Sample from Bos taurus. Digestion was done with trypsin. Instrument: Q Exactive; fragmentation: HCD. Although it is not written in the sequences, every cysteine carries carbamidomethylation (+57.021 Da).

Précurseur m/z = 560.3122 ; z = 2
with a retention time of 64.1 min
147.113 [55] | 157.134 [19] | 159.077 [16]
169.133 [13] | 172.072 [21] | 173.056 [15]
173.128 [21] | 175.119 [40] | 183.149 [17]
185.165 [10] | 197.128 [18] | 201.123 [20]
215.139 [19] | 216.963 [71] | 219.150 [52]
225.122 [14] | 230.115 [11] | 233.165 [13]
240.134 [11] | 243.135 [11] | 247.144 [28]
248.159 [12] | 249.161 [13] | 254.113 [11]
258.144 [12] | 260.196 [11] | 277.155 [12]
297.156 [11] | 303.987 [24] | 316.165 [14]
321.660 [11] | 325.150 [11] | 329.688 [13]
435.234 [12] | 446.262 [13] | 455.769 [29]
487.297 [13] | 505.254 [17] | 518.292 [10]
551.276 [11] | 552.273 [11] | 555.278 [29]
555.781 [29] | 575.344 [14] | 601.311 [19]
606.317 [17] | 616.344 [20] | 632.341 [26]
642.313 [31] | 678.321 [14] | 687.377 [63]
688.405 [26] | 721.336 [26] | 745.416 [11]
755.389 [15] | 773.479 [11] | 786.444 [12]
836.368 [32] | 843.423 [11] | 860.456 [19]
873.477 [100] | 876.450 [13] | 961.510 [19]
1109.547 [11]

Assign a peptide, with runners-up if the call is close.
* VFSVAELQAR (prob. 99%)

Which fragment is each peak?
873.477 → y8
687.377 → y6
219.150 → a2
175.119 → y1
247.144 → b2
616.344 → y5
316.165 → b3-H2O
487.297 → y4
786.444 → y7
258.144 → internal SVA
240.134 → internal SVA-H2O

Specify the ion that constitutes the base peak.
m/z 873.477, ion y8, the last 8 residues (SVAELQAR), charge 1+.

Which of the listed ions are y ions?
y1, y4, y5, y6, y7 and y8.

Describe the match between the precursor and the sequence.
Taking 560.3115 as the calculated m/z, the error equals +1.3 ppm.